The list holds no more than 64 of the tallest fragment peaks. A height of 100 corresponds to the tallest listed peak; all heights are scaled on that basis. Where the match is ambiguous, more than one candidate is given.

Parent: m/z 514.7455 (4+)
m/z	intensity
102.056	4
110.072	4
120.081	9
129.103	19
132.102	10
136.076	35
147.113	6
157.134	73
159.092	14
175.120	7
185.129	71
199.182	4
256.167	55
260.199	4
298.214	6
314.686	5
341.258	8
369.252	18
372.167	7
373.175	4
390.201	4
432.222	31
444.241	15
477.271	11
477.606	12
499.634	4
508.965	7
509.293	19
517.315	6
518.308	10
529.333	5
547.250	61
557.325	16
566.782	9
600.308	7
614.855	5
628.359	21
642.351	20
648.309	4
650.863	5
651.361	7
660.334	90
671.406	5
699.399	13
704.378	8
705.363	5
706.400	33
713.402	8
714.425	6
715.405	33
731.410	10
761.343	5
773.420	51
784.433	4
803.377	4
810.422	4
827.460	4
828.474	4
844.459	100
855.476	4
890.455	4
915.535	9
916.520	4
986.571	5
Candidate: YAHFAGNYGNAWWKQDK
Match confidence: probable, 90%
Modifications: none
Theoretical neutral mass: 2054.9387 Da
Mass error: +6.9 ppm
Protein: Hydroxylamine reductase (hcp, A0A8S0W699)
Residues: 280-296
Residues whose order the peaks leave open: Y1-H3, F4-N7, G9-A11, W13-K14, Q15-D16
Peaks accounted for: [(110.072, "imm. H"), (120.081, "imm. F"), (129.103, "y1-H2O"), (136.076, "imm. Y"), (147.113, "y1"), (159.092, "imm. W"), (372.167, "b3"), (373.175, "y3-NH3"), (390.201, "y3"), (566.782, "y9++"), (648.309, "y10++"), (704.378, "y5"), (761.343, "b7"), (890.455, "y6")]
Probable co-eluting peptide: ALALLDGAER (2+), giving y1 175.120, b2 185.129, b3 256.167, b4 369.252, y4 432.222, y5 547.250, y6 660.334, y7 773.420, y8 844.459

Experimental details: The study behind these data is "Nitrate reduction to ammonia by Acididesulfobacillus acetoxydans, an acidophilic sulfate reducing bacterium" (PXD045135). The sample material stems from Acididesulfobacillus acetoxydans. Sample details: strain: DSM 29876; material: cells; medium: anoxic basal medium with glycerol and yeast extract; time: mid-exponential phase; treatment: nitrate as electron acceptor (20 mM nitrate). Enzyme used for proteolysis: trypsin. Fragmentation: HCD; instrument: Orbitrap Exploris 480.